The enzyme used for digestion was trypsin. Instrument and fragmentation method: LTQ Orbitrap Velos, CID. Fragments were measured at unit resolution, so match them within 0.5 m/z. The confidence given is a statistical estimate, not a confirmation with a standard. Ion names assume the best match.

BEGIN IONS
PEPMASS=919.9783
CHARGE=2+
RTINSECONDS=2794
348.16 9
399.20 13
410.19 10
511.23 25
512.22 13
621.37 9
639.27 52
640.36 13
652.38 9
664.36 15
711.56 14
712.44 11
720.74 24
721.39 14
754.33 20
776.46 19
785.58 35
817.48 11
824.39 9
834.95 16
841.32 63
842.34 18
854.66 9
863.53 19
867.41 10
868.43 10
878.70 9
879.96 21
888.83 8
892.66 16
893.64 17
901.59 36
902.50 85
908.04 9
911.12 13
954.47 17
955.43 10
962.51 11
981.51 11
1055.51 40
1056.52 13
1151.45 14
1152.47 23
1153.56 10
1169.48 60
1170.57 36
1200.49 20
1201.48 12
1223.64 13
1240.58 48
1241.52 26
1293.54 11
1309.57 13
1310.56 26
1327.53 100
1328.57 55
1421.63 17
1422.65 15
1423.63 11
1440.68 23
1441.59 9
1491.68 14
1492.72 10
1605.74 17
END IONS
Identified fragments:
348.16,y3 +NSK
511.23,y4 +Y
639.27,y5 +K
754.33,y6 +D
841.32,y7 +S
954.47,y8 +L
1055.51,y9 +T
1169.48,y10 +N
1240.58,y11 +A
1327.53,y12 +S
664.36,y12++
1440.68,y13 +L
720.74,y13++
785.58,y14++ +E
834.95,y15++ +V
863.53,y16++ +G
399.20,b4
512.22,b5 +L
1200.49,b12
1491.68,b14 +KY
1605.74,b15 +N
824.39,y7-NH3
1152.47,y10-NH3
1309.57,y12-H2O
652.38,b7-H2O
867.41,b9-H2O
868.43,b9-NH3
981.51,b10-NH3
1310.56,y12-NH3 or b13-H2O
911.12,prec-H2O++
640.36,y5 iso1
842.34,y7 iso1
955.43,y8 iso1
1056.52,y9 iso1
1153.56,y10-NH3 iso1
1170.57,y10 iso1
1201.48,b12 iso1
1241.52,y11 iso1
1441.59,y13 iso1
1492.72,b14 iso1
ID: LGVELSANTLSDKYNSK
P(correct): 0.99
Modifications: none | Calculated mass: 1837.9422 Da | Precursor error: -0.1 ppm | Share of listed intensity explained: 68% | Bond coverage: 15 of 16 | Observed mass: 1837.942 Da | Order taken from the database: S16-K17